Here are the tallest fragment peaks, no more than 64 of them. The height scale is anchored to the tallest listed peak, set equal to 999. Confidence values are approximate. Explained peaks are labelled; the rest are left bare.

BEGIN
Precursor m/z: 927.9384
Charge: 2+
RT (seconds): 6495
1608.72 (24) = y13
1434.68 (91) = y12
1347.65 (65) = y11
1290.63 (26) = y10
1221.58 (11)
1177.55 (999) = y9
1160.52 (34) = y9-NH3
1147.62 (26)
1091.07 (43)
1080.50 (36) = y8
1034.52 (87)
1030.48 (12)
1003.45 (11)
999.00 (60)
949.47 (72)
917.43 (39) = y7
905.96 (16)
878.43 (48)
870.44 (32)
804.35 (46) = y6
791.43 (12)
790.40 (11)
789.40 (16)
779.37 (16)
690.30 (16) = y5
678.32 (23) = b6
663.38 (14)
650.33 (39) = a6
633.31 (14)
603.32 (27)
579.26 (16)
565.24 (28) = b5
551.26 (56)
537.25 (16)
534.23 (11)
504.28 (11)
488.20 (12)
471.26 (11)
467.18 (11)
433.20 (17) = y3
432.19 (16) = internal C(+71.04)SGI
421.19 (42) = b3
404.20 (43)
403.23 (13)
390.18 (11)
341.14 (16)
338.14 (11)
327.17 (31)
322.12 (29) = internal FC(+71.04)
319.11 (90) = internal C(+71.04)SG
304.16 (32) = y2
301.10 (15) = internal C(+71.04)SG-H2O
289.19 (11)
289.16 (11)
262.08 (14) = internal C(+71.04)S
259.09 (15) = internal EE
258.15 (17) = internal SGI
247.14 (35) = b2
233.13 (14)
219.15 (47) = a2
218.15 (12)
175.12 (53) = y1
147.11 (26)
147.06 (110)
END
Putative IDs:
1. VFC(+71.04)SGIPYLNQEEER, 0.90
Mods: propionamide on C3
Chemical formula: C81H123N21O27S
Calculated mass: 1853.8618 Da
Precursor error: +0.2 ppm
Intensity explained: 66%
Cleavages seen: 12 of 14
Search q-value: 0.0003
Taxon: Mus musculus

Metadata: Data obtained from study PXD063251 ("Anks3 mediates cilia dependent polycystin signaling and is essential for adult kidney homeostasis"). The sample was obtained from Mus musculus. Proteins were subjected to digestion with trypsin. Run on Q Exactive Plus.